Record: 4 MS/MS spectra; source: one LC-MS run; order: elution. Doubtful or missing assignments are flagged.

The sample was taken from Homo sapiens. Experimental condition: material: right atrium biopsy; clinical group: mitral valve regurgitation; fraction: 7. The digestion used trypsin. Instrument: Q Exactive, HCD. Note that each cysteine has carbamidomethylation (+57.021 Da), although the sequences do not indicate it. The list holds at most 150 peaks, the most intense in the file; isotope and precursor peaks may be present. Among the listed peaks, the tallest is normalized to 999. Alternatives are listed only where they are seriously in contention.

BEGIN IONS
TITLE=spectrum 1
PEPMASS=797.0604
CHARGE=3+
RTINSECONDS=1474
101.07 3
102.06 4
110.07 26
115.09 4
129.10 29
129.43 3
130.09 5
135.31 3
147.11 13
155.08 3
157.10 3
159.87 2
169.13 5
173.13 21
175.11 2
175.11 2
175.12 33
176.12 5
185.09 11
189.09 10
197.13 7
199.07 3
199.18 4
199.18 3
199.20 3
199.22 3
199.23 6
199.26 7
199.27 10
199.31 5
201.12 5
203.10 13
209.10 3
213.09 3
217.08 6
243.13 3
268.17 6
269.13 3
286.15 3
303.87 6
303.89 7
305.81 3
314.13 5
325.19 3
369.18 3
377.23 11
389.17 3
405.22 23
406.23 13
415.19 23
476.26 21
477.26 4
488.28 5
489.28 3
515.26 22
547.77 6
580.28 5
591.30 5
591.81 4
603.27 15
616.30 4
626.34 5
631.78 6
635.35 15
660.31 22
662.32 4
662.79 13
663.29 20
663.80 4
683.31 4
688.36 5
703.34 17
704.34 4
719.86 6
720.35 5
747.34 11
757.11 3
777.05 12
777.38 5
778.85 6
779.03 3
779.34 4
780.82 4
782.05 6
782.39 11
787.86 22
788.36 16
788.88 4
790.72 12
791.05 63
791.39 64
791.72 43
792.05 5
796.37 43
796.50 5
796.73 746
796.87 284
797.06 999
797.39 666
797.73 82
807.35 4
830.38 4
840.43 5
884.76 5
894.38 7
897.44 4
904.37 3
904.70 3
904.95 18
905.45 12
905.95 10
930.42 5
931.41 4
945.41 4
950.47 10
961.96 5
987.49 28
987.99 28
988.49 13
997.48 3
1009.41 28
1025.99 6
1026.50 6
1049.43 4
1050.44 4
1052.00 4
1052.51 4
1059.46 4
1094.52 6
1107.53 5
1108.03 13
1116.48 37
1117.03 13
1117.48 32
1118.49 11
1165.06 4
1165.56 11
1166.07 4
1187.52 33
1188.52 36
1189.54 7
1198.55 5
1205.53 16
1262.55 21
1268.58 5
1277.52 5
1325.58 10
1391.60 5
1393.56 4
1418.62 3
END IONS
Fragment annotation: y1 +R 175.12 | y4 +NQY 580.28 | y7 +QIE 950.47 | y16^2 987.49 | y17^2 +E 1052.00 | b2 +RE 286.15 | b3 +E 415.19 | b6 +PGN 683.31 | b8 +IT 897.44 | b10^2 +QR 591.30 | b12^2 +QE 719.86 | b14^2 +QI 840.43 | b15^2 +E 904.95 | b16^2 +N 961.96 | b17^2 +Q 1025.99 | b18^2 +Y 1107.53 | y18-17^2 1108.03 | b2-17 269.13 | prec-18^3 790.72 | prec-17^3 791.05 | prec^3 796.73 | Q immonium 101.07 | E immonium 102.06 | y1 13C 176.12 | b10^2 13C 591.81 | b12^2 13C 720.35 | prec-17^3 13C 791.39 | prec-17^3 13C2 791.72 | prec-17^3 13C3 792.05 | prec^3 13C 797.06 | prec^3 13C2 797.39 | prec^3 13C3 797.73 | b15^2 13C 905.45 | b15^2 13C2 905.95 | y16^2 13C 987.99 | y16^2 13C2 988.49 | b17^2 13C 1026.50
Match: REEPGNITQRQEQIENQYR with an M+1 precursor (0.99)
PTMs: none
Calculated mass: 2387.1578 Da
Taxon: Homo sapiens
Stretches of unproven order: R1-E2, P4-N6, I7-T8, Q9-R10, Q11-E12, Q13-I14

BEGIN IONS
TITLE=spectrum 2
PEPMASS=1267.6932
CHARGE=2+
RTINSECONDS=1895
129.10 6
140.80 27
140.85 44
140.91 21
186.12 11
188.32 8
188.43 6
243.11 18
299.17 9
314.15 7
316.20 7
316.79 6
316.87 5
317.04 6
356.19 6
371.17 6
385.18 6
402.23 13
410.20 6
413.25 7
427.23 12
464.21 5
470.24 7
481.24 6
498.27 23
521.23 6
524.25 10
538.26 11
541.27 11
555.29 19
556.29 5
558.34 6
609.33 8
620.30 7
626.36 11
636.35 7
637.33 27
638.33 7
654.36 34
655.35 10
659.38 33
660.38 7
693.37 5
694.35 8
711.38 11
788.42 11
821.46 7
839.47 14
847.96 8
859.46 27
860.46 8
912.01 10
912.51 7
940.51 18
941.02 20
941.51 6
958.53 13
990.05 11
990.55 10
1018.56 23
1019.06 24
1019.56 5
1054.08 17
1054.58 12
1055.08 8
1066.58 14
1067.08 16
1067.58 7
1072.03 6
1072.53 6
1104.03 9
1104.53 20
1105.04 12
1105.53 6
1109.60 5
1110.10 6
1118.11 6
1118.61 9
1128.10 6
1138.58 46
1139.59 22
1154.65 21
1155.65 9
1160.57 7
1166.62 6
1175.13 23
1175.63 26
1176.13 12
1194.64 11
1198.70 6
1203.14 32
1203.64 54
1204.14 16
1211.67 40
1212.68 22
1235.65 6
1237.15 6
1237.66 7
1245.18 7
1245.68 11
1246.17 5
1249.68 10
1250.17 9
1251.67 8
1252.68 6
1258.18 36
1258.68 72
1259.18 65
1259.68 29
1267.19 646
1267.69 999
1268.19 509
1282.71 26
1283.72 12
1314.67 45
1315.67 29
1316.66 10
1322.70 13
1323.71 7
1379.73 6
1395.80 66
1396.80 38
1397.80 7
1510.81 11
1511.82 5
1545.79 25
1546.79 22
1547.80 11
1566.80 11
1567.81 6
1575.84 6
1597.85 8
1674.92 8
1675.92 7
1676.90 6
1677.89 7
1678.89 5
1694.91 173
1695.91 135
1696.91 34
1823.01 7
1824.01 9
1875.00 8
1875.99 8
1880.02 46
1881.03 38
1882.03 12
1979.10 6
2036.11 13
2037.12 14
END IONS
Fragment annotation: y4 402.23 | y5 +R 558.34 | y6 +T 659.38 | y7 +E 788.42 | y8 +A 859.46 | y9 +V 958.53 | y11 +PV 1154.65 | y12 +G 1211.67 | y13 +A 1282.71 | y14 +L 1395.80 | y15 +D 1510.81 | y16 +S 1597.85 | y17 +P 1694.91 | y17^2 847.96 | y18 +K 1823.01 | y18^2 912.01 | y19 +G 1880.02 | y19^2 940.51 | y20 +V 1979.10 | y20^2 990.05 | y21 +G 2036.11 | y21^2 1018.56 | y22^2 +A 1054.08 | y23^2 +Q 1118.11 | y24^2 +N 1175.13 | b3 +AIN 299.17 | b4 +Q 427.23 | b5 +A 498.27 | b6 +G 555.29 | b7 +V 654.36 | b8 +G 711.38 | b9 +K 839.47 | b12 +PSD 1138.58 | b13 +L 1251.67 | b14 +A 1322.70 | b15 +G 1379.73 | b17 +PV 1575.84 | b18 +V 1674.92 | b20 +AE 1875.00 | b22^2 +TR 1066.58 | y1-18 129.10 | y12-17 1194.64 | y17-18 1676.90 | y17-17 1677.89 | y23-17^2 1109.60 | y24-17^2 1166.62 | b4-17 410.20 | b5-17 481.24 | b6-17 538.26 | b7-18 636.35 | b7-17 637.33 | b8-18 693.37 | b8-17 694.35 | b9-18 821.46 | a7 626.36 | prec-18^2 1258.18 | prec-17^2 1258.68 | prec^2 1267.19 | int. GK 186.12 | int. NQ 243.11 | int. NQA 314.15 | int. INQ 356.19 | int. NQAG 371.17 | b6 13C 556.29 | b7-17 13C 638.33 | b7 13C 655.35 | y6 13C 660.38 | y8 13C 860.46 | y18^2 13C 912.51 | y19^2 13C 941.02 | y19^2 13C2 941.51 | y20^2 13C 990.55 | y21^2 13C 1019.06 | y21^2 13C2 1019.56 | y22^2 13C 1054.58 | y22^2 13C2 1055.08 | b22^2 13C 1067.08 | b22^2 13C2 1067.58 | y23-17^2 13C 1110.10 | y23^2 13C 1118.61 | b12 13C 1139.59 | y11 13C 1155.65 | y24^2 13C 1175.63 | y24^2 13C2 1176.13 | y12 13C 1212.68 | b13 13C 1252.68 | prec-17^2 13C 1259.18 | prec-17^2 13C2 1259.68 | prec^2 13C 1267.69 | prec^2 13C2 1268.19 | y13 13C 1283.72 | b14 13C 1323.71 | y14 13C 1396.80 | y14 13C2 1397.80 | y15 13C 1511.82 | b18 13C 1675.92 | y17-17 13C 1678.89 | y17 13C 1695.91 | y17 13C2 1696.91 | y18 13C 1824.01 | b20 13C 1875.99 | y19 13C 1881.03 | y19 13C2 1882.03 | y21 13C 2037.12
Match: AINQAGVGKPSDLAGPVVAETRPGTK with an M+1 precursor (0.99)
PTMs: none
Calculated mass: 2532.3660 Da
Taxon: Homo sapiens
Stretches of unproven order: A1-I2, P16-V17, P23-K26

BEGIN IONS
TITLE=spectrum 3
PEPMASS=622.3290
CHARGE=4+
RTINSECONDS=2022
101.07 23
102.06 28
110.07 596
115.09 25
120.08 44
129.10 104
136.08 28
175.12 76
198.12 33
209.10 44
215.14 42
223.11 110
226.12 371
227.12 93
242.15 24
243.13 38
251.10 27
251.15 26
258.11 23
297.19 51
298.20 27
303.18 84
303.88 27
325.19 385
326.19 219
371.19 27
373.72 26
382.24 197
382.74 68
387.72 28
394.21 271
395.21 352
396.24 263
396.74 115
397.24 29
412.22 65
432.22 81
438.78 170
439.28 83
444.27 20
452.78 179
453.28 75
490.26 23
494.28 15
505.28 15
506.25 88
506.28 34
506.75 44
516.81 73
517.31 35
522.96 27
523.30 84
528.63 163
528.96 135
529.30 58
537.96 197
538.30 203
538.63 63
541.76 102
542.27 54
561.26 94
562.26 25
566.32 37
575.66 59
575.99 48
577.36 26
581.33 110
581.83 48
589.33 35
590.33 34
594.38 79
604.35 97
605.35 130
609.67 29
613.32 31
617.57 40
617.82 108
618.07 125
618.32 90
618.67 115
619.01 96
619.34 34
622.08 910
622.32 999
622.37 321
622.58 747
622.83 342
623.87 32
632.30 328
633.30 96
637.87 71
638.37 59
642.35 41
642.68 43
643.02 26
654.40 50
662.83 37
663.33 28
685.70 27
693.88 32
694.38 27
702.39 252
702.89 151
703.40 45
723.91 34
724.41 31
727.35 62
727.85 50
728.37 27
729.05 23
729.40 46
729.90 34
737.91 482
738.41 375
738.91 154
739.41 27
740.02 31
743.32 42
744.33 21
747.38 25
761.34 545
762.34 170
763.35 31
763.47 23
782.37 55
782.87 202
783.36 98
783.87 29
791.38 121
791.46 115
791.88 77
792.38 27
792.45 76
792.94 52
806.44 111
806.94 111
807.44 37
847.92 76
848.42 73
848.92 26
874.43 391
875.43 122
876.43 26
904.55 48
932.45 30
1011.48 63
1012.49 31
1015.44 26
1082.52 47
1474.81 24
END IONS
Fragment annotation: y1 +R 175.12 | y3 +GA 303.18 | y4 +E 432.22 | y5 +E 561.26 | y6 +A 632.30 | y7 +E 761.34 | y8 +L 874.43 | y9 +H 1011.48 | y9^2 506.25 | y10 +A 1082.52 | y10^2 541.76 | y12^2 +LE 662.83 | y13^2 +E 727.35 | y14^2 +Q 791.38 | y15^2 +I 847.92 | b5 654.40 | b6 +H 791.46 | b6^2 396.24 | b7 +I 904.55 | b7^2 452.78 | b8^2 +Q 516.81 | b9^2 +E 581.33 | b10^2 +L 637.87 | b11^2 +E 702.39 | b12 +A 1474.81 | b12^2 737.91 | b13^2 +H 806.44 | b13^3 537.96 | b14^3 +L 575.66 | b15^3 +E 618.67 | b16^3 +A 642.35 | b18^3 +EE 728.37 | b19^3 +G 747.38 | y14-18^2 782.37 | y14-17^2 782.87 | b6-17^2 387.72 | b7-17^2 444.27 | b11-17^2 693.88 | b12-17^2 729.40 | a6 763.47 | prec-18^4 617.57 | prec-17^4 617.82 | prec^4 622.08 | int. AH 209.10 | int. EL-28 215.14 | int. LQ 242.15 | int. EL 243.13 | int. HI 251.15 | int. QE 258.11 | int. IQE 371.19 | Q immonium 101.07 | E immonium 102.06 | H immonium 110.07 | b6^2 13C 396.74 | b7^2 13C 453.28 | y9^2 13C 506.75 | b8^2 13C 517.31 | b13^3 13C 538.30 | b13^3 13C2 538.63 | y10^2 13C 542.27 | y5 13C 562.26 | b14^3 13C 575.99 | b9^2 13C 581.83 | prec-17^4 13C 618.07 | prec-17^4 13C2 618.32 | b15^3 13C 619.01 | b15^3 13C2 619.34 | y6 13C 633.30 | b10^2 13C 638.37 | b16^3 13C 642.68 | b16^3 13C2 643.02 | y12^2 13C 663.33 | b11-17^2 13C 694.38 | b11^2 13C 702.89 | b11^2 13C2 703.40 | y13^2 13C 727.85 | b12-17^2 13C 729.90 | b12^2 13C 738.41 | b12^2 13C2 738.91 | b12^2 13C3 739.41 | y7 13C 762.34 | y7 13C2 763.35 | y14-17^2 13C 783.36 | y14-17^2 13C2 783.87 | y14^2 13C 791.88 | y14^2 13C2 792.38 | b13^2 13C 806.94 | b13^2 13C2 807.44 | y15^2 13C 848.42 | y15^2 13C2 848.92 | y8 13C 875.43 | y8 13C2 876.43 | y9 13C 1012.49
Match: KRLQQHIQELEAHLEAEEGAR with an M+1 precursor (0.99)
PTMs: none
Calculated mass: 2484.2833 Da
Taxon: Homo sapiens
Stretches of unproven order: K1-Q5

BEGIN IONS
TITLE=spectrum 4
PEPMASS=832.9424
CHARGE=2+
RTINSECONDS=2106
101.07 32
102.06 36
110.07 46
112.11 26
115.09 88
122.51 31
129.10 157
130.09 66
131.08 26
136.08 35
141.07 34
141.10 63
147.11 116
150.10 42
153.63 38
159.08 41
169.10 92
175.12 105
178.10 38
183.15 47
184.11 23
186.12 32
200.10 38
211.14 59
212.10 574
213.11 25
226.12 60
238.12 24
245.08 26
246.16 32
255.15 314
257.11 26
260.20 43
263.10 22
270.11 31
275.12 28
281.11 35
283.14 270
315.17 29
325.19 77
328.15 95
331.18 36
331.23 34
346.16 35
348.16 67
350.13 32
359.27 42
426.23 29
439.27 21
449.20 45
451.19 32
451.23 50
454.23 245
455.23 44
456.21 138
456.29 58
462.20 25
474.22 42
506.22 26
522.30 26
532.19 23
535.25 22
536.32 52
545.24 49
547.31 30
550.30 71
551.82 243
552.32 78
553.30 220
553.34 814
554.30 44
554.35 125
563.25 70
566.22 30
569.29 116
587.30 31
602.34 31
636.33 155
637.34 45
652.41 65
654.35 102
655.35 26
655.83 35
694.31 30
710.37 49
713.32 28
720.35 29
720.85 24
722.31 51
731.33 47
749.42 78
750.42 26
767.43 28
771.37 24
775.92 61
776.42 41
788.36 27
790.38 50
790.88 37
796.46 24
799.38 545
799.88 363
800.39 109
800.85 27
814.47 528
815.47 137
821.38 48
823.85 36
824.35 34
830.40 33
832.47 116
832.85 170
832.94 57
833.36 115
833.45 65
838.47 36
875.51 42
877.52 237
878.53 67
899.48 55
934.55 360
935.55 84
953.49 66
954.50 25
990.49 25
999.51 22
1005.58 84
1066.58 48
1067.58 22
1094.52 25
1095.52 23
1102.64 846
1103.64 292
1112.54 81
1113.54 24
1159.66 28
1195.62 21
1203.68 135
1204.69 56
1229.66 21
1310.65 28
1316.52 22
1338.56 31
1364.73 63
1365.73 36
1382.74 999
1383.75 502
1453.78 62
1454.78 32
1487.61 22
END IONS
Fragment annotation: nothing assigned
Match: unidentified